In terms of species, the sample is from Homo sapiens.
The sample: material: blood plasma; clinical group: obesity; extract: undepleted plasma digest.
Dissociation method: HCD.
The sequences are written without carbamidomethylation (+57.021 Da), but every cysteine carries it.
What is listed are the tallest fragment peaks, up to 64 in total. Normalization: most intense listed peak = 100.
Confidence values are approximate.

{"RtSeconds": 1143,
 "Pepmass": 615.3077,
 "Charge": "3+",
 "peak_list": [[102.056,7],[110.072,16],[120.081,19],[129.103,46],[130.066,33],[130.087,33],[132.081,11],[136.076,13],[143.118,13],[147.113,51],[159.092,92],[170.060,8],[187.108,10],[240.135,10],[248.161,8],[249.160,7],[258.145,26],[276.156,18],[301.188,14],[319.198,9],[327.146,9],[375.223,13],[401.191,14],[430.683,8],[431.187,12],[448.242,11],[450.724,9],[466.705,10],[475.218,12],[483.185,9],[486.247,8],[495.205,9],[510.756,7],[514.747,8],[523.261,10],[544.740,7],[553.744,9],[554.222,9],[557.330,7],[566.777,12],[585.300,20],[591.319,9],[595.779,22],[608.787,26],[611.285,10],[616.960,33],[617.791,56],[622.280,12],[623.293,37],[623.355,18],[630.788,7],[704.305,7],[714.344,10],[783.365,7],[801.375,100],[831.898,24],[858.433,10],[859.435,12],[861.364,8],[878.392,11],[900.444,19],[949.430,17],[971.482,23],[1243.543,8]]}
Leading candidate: (ac)-KTVRWCAVSEHEATK
Confidence in the match: very high
Close rivals: none found
Calculated monoisotopic mass: 1842.9047 Da | Precursor error: -1.8 ppm | Matched intensity: 50% | Protein: Serotransferrin (TF, P02787) | Location: 23-37 | Residues whose order the peaks leave open: K1-C6
Fragment matches:
ion	m/z
immonium E	102.056
immonium H	110.072
y1-H2O	129.103
y1-NH3	130.087
a1	143.118
y1	147.113
immonium W	159.092
VS internal	187.108
AVS-H2O internal	240.135
y2	248.161
AVS internal	258.145
y3-H2O	301.188
y3	319.198
y7 2+	401.191
y4	448.242
y8 2+	450.724
SEHE internal	483.185
y9 2+	486.247
y5	585.300
y6	714.344
y7-H2O	783.365
y7	801.375
y8	900.444
y9	971.482